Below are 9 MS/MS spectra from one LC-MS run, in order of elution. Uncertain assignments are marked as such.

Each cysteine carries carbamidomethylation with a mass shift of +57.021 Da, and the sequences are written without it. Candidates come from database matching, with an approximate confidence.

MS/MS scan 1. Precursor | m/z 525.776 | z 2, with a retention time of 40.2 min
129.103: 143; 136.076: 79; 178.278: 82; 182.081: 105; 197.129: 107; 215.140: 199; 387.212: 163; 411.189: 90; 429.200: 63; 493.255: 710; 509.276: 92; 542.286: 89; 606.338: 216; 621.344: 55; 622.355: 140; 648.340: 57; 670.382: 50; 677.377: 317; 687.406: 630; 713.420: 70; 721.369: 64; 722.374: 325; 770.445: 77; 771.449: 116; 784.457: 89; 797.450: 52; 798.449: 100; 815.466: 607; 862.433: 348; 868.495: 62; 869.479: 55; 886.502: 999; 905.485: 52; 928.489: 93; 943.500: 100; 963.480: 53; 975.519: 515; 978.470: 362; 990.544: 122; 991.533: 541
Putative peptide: ELADIKQAY, 99%
Mods: none; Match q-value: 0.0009; Protein match: DnaJ homolog subfamily C member 9 (DNAJC9, Q8WXX5); Residues whose order the peaks leave open: L2-A3
Annotated peaks: {"y1": 182.081, "y4": 509.276, "y5": 622.355, "z4": 493.255, "z5": 606.338, "z6": 721.369, "z8": 905.485, "b4": 429.200, "b5": 542.286, "b6": 670.382, "b7": 798.449, "b8": 869.479, "c6": 687.406, "c7": 815.466, "c8": 886.502, "z6+H": 722.374, "b4-H2O": 411.189, "a2": 215.140, "a7": 770.445, "Imm-Y": 136.076}

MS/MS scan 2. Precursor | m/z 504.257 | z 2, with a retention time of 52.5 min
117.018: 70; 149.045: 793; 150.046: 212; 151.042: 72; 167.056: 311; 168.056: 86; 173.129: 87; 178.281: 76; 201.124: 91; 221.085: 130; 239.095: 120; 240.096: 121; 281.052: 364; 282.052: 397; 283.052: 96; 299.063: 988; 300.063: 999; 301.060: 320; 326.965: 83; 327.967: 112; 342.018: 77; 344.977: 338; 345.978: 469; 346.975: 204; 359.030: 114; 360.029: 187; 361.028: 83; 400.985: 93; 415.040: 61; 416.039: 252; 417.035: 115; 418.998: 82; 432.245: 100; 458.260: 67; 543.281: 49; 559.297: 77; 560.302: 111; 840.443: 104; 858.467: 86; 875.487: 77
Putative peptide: TVVDQTTLM, 85%
Mods: none; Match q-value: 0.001; Protein match: Transformation/transcription domain-associated protein (TRRAP, Q9Y4A5); Residues whose order the peaks leave open: T1-V2, V3-D4, T6-L8
Annotated peaks: {"b2": 201.124, "b5": 543.281, "b8": 858.467, "c4": 432.245, "c5": 560.302, "c8": 875.487, "b8-H2O": 840.443, "c5-H": 559.297, "a2": 173.129}

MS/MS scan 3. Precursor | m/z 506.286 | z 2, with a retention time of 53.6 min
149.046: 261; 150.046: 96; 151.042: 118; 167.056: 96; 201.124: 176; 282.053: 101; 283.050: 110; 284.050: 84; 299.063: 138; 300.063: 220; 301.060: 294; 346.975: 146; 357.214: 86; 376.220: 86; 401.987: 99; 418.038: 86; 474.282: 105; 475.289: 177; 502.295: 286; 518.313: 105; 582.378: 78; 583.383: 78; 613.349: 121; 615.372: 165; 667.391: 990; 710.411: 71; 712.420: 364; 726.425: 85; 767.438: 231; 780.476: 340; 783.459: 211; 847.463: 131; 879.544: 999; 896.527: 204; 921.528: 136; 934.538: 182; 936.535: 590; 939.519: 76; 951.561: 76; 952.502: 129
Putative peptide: EVAPPRLVM, 99%
Mods: none; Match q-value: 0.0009; Protein match: Non-receptor tyrosine-protein kinase TYK2 (TYK2, P29597); Residues whose order the peaks leave open: E1-V2
Annotated peaks: {"y4": 518.313, "y5": 615.372, "y6": 712.420, "y7": 783.459, "z4": 502.295, "z7": 767.438, "c6": 667.391, "c7": 780.476, "c8": 879.544, "a2": 201.124}

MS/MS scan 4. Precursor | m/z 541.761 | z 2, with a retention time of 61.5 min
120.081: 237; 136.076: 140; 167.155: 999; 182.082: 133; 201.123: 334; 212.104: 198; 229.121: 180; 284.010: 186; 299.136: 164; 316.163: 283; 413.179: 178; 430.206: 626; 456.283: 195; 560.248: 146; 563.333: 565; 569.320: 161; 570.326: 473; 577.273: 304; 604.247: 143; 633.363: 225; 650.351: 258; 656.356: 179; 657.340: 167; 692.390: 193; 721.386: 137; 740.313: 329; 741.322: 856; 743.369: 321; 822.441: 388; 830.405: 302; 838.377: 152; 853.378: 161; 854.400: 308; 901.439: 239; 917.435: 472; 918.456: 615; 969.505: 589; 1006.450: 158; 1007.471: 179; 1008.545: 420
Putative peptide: EVIPNSNFY, 98%
Mods: none; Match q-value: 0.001; Protein match: Structural maintenance of chromosomes protein 4 (SMC4, Q9NTJ3); Residues whose order the peaks leave open: E1-V2, S6-F8
Annotated peaks: {"y1": 182.082, "y6": 741.322, "y7": 854.400, "z7": 838.377, "b2": 229.121, "b8": 901.439, "c4": 456.283, "c5": 570.326, "c8": 918.456, "c5-H": 569.320, "a2": 201.123, "int. PNS": 299.136, "int. PNSN": 413.179, "int. PNSNF": 560.248, "Imm-F": 120.081, "Imm-Y": 136.076}

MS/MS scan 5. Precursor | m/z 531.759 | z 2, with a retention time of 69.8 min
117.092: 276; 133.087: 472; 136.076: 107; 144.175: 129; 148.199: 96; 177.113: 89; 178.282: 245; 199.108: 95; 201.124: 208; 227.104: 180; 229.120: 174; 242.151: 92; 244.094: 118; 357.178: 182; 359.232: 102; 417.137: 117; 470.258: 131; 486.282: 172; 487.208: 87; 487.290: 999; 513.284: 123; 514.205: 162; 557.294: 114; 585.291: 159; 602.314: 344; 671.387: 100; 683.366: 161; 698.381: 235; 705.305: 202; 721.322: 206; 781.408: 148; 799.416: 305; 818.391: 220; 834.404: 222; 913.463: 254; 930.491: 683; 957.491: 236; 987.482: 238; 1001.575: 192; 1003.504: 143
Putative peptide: EVIQDLTNM, 99%
Mods: none; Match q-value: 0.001; Protein match: Protein argonaute-4 (AGO4, Q9HCK5); Residues whose order the peaks leave open: E1-V2
Annotated peaks: {"y6": 721.322, "y7": 834.404, "z6": 705.305, "z7": 818.391, "b2": 229.120, "b4": 470.258, "b5": 585.291, "b6": 698.381, "b7": 799.416, "b8": 913.463, "c3": 359.232, "c4": 487.290, "c5": 602.314, "c8": 930.491, "b7-H2O": 781.408, "c4-H": 486.282, "a2": 201.124, "a5": 557.294, "int. IQ": 242.151, "int. QD": 244.094, "int. IQD": 357.178}

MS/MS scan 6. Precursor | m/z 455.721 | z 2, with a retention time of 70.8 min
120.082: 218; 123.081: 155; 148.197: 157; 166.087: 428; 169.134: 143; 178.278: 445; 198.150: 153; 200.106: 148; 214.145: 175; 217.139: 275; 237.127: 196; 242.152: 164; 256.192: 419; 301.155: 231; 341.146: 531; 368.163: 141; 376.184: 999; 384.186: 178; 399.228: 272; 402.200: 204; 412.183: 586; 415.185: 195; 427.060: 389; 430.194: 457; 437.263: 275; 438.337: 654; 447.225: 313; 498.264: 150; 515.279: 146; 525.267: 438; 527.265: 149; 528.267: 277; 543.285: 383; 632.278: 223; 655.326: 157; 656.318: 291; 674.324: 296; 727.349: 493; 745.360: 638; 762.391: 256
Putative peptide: ETAGAIMAF, 98%
Mods: none; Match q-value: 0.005; Protein match: Equilibrative nucleoside transporter 1 (SLC29A1, Q99808); Residues whose order the peaks leave open: E1-G4
Annotated peaks: {"y1": 166.087, "y2": 237.127, "y3": 368.163, "b5": 430.194, "b6": 543.285, "b7": 674.324, "b8": 745.360, "c4": 376.184, "c5": 447.225, "c8": 762.391, "b4-H2O": 341.146, "b5-H2O": 412.183, "b6-H2O": 525.267, "b7-H2O": 656.318, "b8-H2O": 727.349, "a5": 402.200, "int. AGA": 200.106, "int. GAI": 242.152, "int. TAGA": 301.155, "Imm-F": 120.082}

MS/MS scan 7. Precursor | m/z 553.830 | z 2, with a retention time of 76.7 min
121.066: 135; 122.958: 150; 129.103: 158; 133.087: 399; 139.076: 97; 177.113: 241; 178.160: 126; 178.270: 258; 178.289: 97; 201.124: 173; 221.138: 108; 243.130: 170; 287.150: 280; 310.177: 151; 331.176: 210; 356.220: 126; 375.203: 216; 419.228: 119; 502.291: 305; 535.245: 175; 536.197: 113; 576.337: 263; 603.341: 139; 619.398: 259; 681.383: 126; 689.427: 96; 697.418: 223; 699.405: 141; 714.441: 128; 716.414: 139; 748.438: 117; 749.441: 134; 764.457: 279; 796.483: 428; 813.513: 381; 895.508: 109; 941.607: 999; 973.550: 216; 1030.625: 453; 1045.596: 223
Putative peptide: VSREILVKY, 85%
Mods: none; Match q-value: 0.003; Protein match: SET domain-containing protein 4 (SETD4, Q9NVD3); Residues whose order the peaks leave open: V1-R3, I5-V7, K8-Y9
Annotated peaks: {"y2": 310.177, "y6": 764.457, "z5": 619.398, "z6": 748.438, "z6+H": 749.441, "b6-NH3": 681.383, "c6-H": 714.441, "c8-H": 941.607}

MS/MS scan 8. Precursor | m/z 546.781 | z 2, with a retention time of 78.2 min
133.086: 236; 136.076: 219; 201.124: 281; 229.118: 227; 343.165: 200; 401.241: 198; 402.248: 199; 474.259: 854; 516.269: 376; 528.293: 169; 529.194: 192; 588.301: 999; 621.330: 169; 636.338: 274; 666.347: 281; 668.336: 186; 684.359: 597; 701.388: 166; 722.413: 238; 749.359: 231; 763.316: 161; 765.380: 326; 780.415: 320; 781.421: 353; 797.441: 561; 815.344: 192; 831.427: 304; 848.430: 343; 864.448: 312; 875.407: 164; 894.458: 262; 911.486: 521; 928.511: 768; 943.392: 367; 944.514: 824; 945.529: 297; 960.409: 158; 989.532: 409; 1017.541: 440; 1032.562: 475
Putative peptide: EVVENLLNY, 99%
Mods: none; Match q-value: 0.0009; Protein match: Glucocorticoid receptor (NR3C1, P04150); Residues whose order the peaks leave open: E1-V2
Annotated peaks: {"y5": 636.338, "y6": 765.380, "y7": 864.448, "z6": 749.359, "z7": 848.430, "b2": 229.118, "b6": 684.359, "b7": 797.441, "b8": 911.486, "c4": 474.259, "c5": 588.301, "c6": 701.388, "c8": 928.511, "z5+H": 621.330, "b6-H2O": 666.347, "b7-NH3": 780.415, "b8-NH3": 894.458, "a2": 201.124, "int. VEN": 343.165, "Imm-Y": 136.076}

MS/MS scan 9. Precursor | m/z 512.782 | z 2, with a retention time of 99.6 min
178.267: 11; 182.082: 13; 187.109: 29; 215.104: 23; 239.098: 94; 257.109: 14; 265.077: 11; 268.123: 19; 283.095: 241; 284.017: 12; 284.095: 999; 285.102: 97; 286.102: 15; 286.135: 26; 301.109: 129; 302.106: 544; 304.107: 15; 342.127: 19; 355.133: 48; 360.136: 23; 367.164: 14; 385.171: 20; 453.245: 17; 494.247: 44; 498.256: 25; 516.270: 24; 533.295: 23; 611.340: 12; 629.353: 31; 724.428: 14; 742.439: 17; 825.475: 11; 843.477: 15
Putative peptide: DVTSILLTY, 80% / SVTLDLLTY, 5%
More than one peptide fits the precursor and some of the fragments.
Annotated peaks (best match): {"y1": 182.082, "b2": 215.104, "b5": 516.270, "b6": 629.353, "b7": 742.439, "c5": 533.295, "b4-H2O": 385.171, "b5-H2O": 498.256, "b6-H2O": 611.340, "b7-H2O": 724.428, "b8-H2O": 825.475, "a2": 187.109}

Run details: Source organism: Homo sapiens. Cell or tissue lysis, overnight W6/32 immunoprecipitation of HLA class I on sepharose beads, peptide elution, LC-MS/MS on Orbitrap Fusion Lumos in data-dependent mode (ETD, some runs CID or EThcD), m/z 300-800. The peptides were measured without protease digestion. For these measurements the instrument was Orbitrap Fusion Lumos and fragmentation was done by EThcD.